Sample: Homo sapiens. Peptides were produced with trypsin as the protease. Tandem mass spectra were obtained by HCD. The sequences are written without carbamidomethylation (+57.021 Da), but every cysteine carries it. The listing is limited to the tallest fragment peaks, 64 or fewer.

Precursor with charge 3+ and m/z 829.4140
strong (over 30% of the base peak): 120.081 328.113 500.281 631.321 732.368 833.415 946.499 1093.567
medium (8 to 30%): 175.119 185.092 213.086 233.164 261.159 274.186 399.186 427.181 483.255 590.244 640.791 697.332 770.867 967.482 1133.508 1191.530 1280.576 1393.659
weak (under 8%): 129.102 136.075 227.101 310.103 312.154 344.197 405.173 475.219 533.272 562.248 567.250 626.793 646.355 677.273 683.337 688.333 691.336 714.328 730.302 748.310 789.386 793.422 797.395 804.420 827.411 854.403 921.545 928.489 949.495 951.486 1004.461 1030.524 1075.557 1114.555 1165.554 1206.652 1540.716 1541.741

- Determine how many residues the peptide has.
  The peptide has 21 residues.

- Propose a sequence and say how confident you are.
  DPDVYSAKQEFLFLTTMPEVR
Certainty: 99%

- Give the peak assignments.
  y1+ 175.119
y2+ 274.186
y4+ 500.281
y5+ 631.321
y6+ 732.368
y7+ 833.415
y8+ 946.499
y9+ 1093.567
y10+ 1206.652
y17++ 1030.524
b2+ 213.086
b3+ 328.113
b4+ 427.181
b5+ 590.244
b6+ 677.273
b7+ 748.310
b9+ 1004.461
b10+ 1133.508
b11+ 1280.576
b11++ 640.791
b12+ 1393.659
b12++ 697.332
b13+ 1540.716
b13++ 770.867
b14++ 827.411
y4-NH3+ 483.255
y8-H2O+ 928.489
y9-H2O+ 1075.557
y13-NH3++ 797.395
b3-H2O+ 310.103
b7-H2O+ 730.302
b12-H2O++ 688.333
a2+ 185.092
a4+ 399.186
a5+ 562.248
internal-PE 227.101
internal-FL-CO 233.164
internal-FL 261.159
internal-PDV 312.154
internal-QEF 405.173
internal-PDVY 475.219
internal-KQEF 533.272
immonium F 120.081
immonium Y 136.075